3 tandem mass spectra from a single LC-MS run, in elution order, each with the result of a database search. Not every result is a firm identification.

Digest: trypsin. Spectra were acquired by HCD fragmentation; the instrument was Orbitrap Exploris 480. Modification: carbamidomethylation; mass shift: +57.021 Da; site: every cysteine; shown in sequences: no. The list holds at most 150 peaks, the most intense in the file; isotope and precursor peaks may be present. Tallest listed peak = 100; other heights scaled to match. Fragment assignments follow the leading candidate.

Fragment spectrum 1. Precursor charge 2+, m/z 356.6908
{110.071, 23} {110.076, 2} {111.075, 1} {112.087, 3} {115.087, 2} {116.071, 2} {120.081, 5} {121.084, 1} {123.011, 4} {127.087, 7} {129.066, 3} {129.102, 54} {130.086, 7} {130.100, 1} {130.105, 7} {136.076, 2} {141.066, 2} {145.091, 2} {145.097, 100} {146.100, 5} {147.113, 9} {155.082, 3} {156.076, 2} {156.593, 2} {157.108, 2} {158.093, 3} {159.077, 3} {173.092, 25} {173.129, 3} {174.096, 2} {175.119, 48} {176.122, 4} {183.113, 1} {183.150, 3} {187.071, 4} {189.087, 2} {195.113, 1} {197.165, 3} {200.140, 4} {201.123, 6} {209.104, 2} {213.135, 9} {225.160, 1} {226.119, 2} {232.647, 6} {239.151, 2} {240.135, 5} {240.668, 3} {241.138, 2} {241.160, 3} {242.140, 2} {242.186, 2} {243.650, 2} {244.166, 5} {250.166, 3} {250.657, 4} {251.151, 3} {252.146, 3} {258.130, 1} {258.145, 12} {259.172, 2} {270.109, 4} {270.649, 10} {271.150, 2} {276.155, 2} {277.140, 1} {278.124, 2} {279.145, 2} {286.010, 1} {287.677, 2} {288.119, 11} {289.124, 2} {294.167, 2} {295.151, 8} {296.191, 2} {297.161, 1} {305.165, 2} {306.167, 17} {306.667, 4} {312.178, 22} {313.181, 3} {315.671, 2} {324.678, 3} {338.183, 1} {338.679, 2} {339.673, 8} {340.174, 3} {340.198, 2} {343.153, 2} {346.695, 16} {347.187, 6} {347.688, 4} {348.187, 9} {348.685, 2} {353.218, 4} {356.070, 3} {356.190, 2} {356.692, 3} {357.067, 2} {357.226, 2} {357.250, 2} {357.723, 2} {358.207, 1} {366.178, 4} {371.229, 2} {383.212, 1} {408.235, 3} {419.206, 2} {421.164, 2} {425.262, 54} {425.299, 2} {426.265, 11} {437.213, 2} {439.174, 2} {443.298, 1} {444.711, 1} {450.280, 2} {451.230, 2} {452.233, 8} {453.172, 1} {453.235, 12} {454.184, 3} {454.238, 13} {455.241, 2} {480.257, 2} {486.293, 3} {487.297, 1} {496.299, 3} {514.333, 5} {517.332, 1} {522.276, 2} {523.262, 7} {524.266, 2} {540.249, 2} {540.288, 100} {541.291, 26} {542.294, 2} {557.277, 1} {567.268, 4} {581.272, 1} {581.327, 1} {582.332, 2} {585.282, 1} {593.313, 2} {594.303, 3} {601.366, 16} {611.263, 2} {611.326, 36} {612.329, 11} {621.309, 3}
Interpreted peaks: none made
Sequences that fit: no confident match

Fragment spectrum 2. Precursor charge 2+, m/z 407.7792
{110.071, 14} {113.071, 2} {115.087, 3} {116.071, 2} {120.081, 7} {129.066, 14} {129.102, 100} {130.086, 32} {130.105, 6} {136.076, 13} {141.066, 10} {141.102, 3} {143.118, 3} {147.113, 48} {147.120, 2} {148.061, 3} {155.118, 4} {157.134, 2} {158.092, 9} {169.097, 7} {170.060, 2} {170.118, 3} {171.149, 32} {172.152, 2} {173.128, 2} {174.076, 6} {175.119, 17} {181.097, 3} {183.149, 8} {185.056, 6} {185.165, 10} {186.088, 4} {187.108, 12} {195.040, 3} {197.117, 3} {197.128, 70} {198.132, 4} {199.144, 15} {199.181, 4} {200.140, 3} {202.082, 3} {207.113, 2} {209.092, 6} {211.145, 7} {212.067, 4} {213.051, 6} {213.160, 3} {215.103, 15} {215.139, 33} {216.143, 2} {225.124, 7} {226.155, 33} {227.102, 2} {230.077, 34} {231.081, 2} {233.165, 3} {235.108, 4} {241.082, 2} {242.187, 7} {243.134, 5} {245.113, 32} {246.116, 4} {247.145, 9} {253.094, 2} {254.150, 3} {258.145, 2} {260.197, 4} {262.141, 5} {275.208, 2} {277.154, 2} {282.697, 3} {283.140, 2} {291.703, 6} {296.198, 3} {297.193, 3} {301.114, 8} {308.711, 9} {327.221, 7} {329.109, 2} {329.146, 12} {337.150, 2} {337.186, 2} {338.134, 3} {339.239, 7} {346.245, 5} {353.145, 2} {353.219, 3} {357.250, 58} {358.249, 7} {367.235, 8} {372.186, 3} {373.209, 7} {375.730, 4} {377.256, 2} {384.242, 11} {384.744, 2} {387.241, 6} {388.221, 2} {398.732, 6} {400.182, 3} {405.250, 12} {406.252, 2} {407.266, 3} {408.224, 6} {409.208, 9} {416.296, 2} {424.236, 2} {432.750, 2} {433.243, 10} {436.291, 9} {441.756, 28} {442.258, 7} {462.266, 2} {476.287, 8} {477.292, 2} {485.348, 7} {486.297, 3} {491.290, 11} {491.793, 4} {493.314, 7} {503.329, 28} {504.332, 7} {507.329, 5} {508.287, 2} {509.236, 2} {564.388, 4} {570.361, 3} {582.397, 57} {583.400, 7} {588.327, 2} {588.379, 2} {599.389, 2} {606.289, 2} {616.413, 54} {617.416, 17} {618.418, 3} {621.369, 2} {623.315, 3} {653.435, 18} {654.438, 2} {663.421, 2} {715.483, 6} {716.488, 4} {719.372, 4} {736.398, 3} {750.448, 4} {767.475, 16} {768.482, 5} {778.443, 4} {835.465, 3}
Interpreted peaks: 175.119 (y1 +R), 416.296 (y3 +LK), 503.329 (y4 +S), 616.413 (y5 +I), 308.711 (y5(2+)), 715.483 (y6 +V), 199.144 (b2 +VV), 158.092 (y1-NH3), 599.389 (y5-NH3), 171.149 (a2), 172.152 (a2+i), 504.332 (y4+i), 617.416 (y5+i), 618.418 (y5+2i), 716.488 (y6+i)
Sequences that fit:
#1 VVISLKR (confidence 0.45)
Probably mixed in: ELVDNAPKPIK [z=3] - 147.113 (y1), 243.134 (b2), 260.197 (y2), 357.250 (y3), 485.348 (y4), 582.397 (y5), 653.435 (y6), 767.475 (y7)

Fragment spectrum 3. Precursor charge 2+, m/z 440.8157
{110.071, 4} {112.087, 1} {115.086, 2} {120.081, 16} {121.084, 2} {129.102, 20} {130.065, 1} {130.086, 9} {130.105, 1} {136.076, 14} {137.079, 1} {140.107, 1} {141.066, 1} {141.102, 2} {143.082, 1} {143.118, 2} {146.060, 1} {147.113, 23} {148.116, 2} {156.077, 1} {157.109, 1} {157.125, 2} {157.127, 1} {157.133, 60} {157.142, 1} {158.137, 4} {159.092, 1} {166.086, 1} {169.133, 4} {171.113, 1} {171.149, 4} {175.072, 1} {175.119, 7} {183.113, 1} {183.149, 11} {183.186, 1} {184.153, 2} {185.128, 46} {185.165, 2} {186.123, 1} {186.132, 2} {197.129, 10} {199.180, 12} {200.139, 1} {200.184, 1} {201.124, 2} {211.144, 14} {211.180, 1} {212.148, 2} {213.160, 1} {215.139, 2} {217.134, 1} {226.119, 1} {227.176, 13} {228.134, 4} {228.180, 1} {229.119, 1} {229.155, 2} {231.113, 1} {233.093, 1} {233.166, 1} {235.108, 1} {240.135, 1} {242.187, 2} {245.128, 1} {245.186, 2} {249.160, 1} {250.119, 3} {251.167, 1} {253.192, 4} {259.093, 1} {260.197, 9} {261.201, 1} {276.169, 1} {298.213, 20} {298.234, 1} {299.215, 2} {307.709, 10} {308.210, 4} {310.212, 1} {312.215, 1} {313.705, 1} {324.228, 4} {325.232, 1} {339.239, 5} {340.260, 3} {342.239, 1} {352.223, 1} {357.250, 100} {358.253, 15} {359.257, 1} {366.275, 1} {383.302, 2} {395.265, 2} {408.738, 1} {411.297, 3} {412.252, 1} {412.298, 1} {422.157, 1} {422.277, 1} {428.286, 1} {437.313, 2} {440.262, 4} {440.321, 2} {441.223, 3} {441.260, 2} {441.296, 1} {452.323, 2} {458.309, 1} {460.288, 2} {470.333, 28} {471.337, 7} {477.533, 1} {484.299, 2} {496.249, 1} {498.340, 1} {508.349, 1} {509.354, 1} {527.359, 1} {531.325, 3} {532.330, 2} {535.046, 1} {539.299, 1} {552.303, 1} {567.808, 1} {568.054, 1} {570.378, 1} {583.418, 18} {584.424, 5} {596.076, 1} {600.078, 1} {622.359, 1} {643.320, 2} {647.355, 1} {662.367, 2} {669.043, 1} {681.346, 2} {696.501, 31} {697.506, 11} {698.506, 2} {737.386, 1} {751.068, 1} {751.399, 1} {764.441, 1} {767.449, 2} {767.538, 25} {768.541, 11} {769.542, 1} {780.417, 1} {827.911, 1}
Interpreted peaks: 147.113 (y1 +K), 260.197 (y2 +L), 357.250 (y3 +P), 470.333 (y4 +L), 583.418 (y5 +L), 696.501 (y6 +L), 767.538 (y7 +A), 185.128 (b2 +LA), 298.213 (b3 +L), 411.297 (b4 +L), 129.102 (y1-H2O), 130.086 (y1-NH3), 242.187 (y2-H2O), 339.239 (y3-H2O), 452.323 (y4-H2O), 157.133 (a2), 383.302 (a4), 183.149 (int LP-CO), 199.180 (int LL-CO), 211.144 (int LP), 227.176 (int LL), 324.228 (int LLP), 340.260 (int LLL), 437.313 (int LLLP), 130.105 (y1-H2O+i), 148.116 (y1+i), 158.137 (a2+i), 184.153 (int LP-CO+i), 186.132 (b2+i), 200.184 (int LL-CO+i), 212.148 (int LP+i), 228.180 (int LL+i), 261.201 (y2+i), 299.215 (b3+i), 325.232 (int LLP+i), 358.253 (y3+i), 359.257 (y3+2i), 412.298 (b4+i), 471.337 (y4+i), 584.424 (y5+i), 697.506 (y6+i), 698.506 (y6+2i), 768.541 (y7+i), 769.542 (y7+2i)
Sequences that fit:
#1 LALLLPLK (confidence 0.99)
Mods: none; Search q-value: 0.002; Stretches of unproven order: none